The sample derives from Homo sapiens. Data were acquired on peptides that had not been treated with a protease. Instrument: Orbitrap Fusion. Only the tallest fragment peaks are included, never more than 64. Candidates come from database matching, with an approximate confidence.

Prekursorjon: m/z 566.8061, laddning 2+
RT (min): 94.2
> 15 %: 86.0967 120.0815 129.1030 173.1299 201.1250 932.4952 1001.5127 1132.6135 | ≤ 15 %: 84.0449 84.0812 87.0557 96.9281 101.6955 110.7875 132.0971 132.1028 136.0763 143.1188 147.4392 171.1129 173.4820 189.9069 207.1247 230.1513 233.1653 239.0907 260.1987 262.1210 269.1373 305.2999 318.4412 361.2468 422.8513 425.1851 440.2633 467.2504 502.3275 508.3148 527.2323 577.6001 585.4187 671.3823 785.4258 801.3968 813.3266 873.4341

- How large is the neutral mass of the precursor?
  Mass (neutral) 1131.598 Da, computed as (m/z − 1.00728) × 2.

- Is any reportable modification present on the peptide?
  No reportable modification.

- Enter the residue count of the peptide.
  The peptide is 9 residues long.

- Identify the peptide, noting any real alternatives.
  - SLFNYFTKL, 99%

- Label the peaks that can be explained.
  132.1028: y1
260.1987: y2
361.2468: y3
508.3148: y4
671.3823: y5
785.4258: y6
932.4952: y7
201.1250: b2
1001.5127: b8
173.1299: a2
1132.6135: p
230.1513: internal-TK
262.1210: internal-FN
425.1851: internal-FNY
84.0812: imm(K-NH3)
86.0967: imm(L/I)
87.0557: imm(N)
120.0815: imm(F)
136.0763: imm(Y)